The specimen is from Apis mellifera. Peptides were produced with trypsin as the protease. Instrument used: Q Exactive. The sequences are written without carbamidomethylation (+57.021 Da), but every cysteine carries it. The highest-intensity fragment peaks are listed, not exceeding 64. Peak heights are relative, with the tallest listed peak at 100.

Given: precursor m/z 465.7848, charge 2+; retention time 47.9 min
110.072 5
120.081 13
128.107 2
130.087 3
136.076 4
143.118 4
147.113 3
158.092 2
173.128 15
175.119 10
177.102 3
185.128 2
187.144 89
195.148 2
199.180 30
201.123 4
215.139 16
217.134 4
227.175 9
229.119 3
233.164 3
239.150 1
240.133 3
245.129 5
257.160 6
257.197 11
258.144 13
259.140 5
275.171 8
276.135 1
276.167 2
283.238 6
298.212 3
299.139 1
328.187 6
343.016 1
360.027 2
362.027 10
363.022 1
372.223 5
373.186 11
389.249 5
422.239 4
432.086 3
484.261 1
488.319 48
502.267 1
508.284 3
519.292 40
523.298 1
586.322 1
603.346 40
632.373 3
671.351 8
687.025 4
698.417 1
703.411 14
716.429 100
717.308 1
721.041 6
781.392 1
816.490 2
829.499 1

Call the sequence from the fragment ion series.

The precursor ion at m/z 465.7848 carries charge 2+, so its neutral mass is 929.555 Da.

y series, C-terminal residue first, counted from water plus a proton (19.018):
y1 175.119: +156.101 = R
y2 276.167: +101.048 = T
y3 389.249: +113.082 = L/I
y4 488.319: +99.070 = V
y5 603.346: +115.027 = D
y6 716.429: +113.083 = L/I
How far from the last y ion to MH+? 214.13 = a gap that may be L/I + T (this step gives no order)

From these steps alone: <gap 214.13>LDVLTR. L stands for leucine or isoleucine, which have the same mass.

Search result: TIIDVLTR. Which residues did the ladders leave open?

Gap 214.13 -> TI (214.132)
The whole peptide comes to 929.555 Da, against 929.555 measured.

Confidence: 99%
Fragment matches:
y1-NH3: 158.09
y1: 175.12
a2: 187.14
internal II-CO: 199.18
internal ID-CO: 201.12
b2: 215.14
internal II: 227.18
internal ID: 229.12
y2-NH3: 259.14
y2: 276.17
internal IDV: 328.19
y3-NH3: 372.22
y3: 389.25
y4: 488.32
y5-NH3: 586.32
y5: 603.35
y6-H2O: 698.42
y6: 716.43